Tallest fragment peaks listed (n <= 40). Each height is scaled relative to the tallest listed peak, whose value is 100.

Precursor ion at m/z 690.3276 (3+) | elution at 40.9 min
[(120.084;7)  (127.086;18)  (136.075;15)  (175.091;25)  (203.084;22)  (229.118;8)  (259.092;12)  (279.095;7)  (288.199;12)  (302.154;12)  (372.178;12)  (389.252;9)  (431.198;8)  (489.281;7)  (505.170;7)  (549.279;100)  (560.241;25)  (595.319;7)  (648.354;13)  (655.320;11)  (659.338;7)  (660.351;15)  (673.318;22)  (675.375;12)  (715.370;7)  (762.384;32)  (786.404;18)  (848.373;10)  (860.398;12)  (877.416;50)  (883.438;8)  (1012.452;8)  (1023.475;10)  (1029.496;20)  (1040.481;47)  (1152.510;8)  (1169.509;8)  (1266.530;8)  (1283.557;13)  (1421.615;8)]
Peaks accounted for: 288.199 (y2 +LR) | 389.252 (y3 +T) | 549.279 (y4 +C[+57.0215]) | 648.354 (y5 +V) | 762.384 (y6 +N) | 877.416 (y7 +D) | 1040.481 (y8 +Y) | 1169.509 (y9 +E) | 1283.557 (y10 +N) | 203.084 (b2 +AM) | 302.154 (b3 +V) | 431.198 (b4 +E) | 560.241 (b5 +E) | 673.318 (b6 +L) | 786.404 (b7 +L) | 1029.496 (b9 +NE) | 1421.615 (b12 +YDN) | 860.398 (y7-NH3) | 1023.475 (y8-NH3) | 1152.510 (y9-NH3) | 1266.530 (y10-NH3) | 655.320 (b6-H2O) | 883.438 (b8-NH3) | 1012.452 (b9-NH3) | 175.091 (a2) | 229.118 (internal VE) | 259.092 (internal EE) | 279.095 (internal YD) | 372.178 (internal EEL) | 136.075 (imm. Y)
Call: AMVEELLNEYDNVC[+57.0215]TLR
How sure: almost certain, 99%
Molecular formula: C87H141N23O31S2
Mass error: +0.2 ppm
Share of listed intensity explained: 86%
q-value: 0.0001
Observed mass: 2067.961 Da

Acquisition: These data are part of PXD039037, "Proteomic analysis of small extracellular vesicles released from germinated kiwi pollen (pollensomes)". The biological material was derived from Actinidia chinensis. Conditions of this sample: material: extracellular vesicles from pollen; treatment: germinated pollen; medium: germination medium (10% sucrose, boric acid, calcium nitrate). Proteolytic enzyme: trypsin. Instrument of acquisition: TripleTOF 6600.